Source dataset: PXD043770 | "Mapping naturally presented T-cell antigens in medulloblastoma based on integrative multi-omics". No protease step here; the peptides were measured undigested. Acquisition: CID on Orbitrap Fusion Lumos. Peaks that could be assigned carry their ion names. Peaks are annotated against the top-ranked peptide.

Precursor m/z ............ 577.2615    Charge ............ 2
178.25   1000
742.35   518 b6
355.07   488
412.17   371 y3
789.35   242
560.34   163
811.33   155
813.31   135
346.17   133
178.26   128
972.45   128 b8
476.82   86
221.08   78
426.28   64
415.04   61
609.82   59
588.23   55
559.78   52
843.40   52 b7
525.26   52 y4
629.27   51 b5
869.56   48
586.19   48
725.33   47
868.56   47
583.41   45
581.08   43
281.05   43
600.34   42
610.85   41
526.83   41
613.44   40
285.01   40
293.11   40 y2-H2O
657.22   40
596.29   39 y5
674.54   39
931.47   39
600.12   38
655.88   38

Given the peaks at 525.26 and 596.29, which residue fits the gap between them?
The residue matching the gap of 71.03 is alanine (A), residue mass 71.04.

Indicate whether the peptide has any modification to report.
None to report.

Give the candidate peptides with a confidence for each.
NQWEALTEY
Estimated confidence: 0.99

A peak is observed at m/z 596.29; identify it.
Ion y5 is the peak at m/z 596.29: the last 5 residues (ALTEY), charge 1+.

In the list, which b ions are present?
b5, b6, b7 and b8.